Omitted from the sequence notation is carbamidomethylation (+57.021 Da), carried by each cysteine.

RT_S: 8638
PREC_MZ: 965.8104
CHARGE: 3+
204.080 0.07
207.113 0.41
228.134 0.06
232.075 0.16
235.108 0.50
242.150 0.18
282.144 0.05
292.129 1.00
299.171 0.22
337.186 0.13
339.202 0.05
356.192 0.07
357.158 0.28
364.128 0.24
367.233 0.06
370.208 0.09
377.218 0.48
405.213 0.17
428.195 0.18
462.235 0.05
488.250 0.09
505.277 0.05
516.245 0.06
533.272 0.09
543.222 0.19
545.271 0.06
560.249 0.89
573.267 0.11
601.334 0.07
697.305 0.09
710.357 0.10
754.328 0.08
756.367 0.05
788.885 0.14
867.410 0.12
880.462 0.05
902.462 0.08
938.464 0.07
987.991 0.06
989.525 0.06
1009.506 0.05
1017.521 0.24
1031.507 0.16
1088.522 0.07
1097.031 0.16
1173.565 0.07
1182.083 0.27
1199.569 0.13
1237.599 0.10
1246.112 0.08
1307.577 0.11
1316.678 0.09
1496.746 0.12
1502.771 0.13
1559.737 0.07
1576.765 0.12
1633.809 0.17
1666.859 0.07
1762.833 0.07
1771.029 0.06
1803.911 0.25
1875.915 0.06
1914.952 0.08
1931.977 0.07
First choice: YAGLQGLMSVLADIRPNNDLGHPVCAN
Probability correct: 99%
Runners-up: none
Modifications: only the fixed ones; Chemical formula: C124H199N37O39S2; Backbone bonds with an ion: 16 of 26; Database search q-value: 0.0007; From protein: Glycogen debranching enzyme (agla, A0A8C4DB78); Precursor neutral mass: 2894.409 Da; Cleavage: one end was not made by the enzyme; Order not fixed by the main ion series: Y1-A2, G6-L7, A12-D13, I14-R15, P16-D19, P23-V24, C25-N27
Peak assignments: 364.128 [y3] | 560.249 [y5] | 697.305 [y6] | 754.328 [y7] | 867.410 [y8] | 1307.577 [y12] | 1576.765 [y14] | 788.885 [y14++] | 1762.833 [y16] | 1875.915 [y17] | 938.464 [y17++] | 987.991 [y18++] | 1031.507 [y19++] | 1097.031 [y20++] | 1182.083 [y22++] | 1246.112 [y23++] | 235.108 [b2] | 292.129 [b3] | 405.213 [b4] | 533.272 [b5] | 543.222 [y5-NH3] | 1559.737 [y14-NH3] | 1088.522 [y20-NH3++] | 1173.565 [y22-NH3++] | 1237.599 [y23-NH3++] | 516.245 [b5-NH3] | 573.267 [b6-NH3] | 207.113 [a2] | 377.218 [a4] | 505.277 [a5] | 204.080 [int. CA-CO] | 232.075 [int. CA] | 242.150 [int. LQ] | 299.171 [int. GLQ] | 356.192 [int. GLQG] | 357.158 [int. PVC] | 370.208 [int. AGLQ] | 428.195 [int. PVCA]

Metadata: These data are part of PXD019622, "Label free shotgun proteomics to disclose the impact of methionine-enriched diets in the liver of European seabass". Species of origin: Dicentrarchus labrax. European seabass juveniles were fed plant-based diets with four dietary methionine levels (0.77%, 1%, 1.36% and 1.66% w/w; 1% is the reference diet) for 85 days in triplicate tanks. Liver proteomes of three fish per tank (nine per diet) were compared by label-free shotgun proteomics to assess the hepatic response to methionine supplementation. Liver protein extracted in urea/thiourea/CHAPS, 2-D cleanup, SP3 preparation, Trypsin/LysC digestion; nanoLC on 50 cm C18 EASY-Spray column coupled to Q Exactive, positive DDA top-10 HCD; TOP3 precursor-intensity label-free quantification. Recorded for this sample: material: liver; time: 85 days of feeding. Peptides were generated by digestion with trypsin. Acquisition instrument: Q Exactive.